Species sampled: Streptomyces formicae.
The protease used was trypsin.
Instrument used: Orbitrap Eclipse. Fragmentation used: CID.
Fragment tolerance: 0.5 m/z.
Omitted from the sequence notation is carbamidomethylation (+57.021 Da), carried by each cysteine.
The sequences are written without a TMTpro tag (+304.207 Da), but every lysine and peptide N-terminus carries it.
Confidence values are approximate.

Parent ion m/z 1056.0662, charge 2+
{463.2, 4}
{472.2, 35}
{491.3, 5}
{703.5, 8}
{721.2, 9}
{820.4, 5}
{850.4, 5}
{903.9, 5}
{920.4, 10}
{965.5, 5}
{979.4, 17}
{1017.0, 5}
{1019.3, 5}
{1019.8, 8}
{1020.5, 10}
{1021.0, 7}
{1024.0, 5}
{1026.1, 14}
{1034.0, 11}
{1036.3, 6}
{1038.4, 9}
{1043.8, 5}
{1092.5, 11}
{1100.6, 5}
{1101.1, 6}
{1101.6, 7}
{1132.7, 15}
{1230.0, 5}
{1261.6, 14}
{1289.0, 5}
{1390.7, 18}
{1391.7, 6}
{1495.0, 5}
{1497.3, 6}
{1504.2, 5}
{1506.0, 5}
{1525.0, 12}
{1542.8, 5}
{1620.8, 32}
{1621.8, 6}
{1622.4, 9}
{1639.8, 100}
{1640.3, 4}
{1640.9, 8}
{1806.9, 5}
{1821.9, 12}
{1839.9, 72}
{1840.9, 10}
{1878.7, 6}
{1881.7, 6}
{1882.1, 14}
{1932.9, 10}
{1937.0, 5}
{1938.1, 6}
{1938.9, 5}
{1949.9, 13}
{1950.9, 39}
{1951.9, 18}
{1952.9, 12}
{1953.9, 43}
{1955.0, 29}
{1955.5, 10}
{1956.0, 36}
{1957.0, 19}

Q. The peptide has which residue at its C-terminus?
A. Arginine, R.

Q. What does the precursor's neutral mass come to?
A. That works out to 2110.118 Da: (m/z − 1.00728) × 2.

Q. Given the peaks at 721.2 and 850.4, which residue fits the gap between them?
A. It works out to 129.2, which fits glutamate (E) (residue mass 129.0).

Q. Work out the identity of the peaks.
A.
* 472.2 = y4
* 1132.7 = y7 +IKD
* 1261.6 = y8 +E
* 1390.7 = y9 +E
* 1620.8 = y11 +TE
* 491.3 = b1 +W
* 721.2 = b3 +TE
* 850.4 = b4 +E
* 979.4 = b5 +E
* 1092.5 = b6 +I
* 1525.0 = b7 +K
* 1639.8 = b8 +D
* 820.4 = b8^2
* 1839.9 = b10 +AE
* 920.4 = b10^2
* 1937.0 = b11 +P
* 1821.9 = b10-H2O
* 463.2 = a1
* 1391.7 = y9+i
* 1840.9 = b10+i
* 1938.1 = b11+i

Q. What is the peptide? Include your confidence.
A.
1. WTEEEIKDAEPR [very strong, 99%]

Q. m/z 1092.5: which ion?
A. The peak at m/z 1092.5 comes from b6, that is, the first 6 residues (WTEEEI), charge 1+.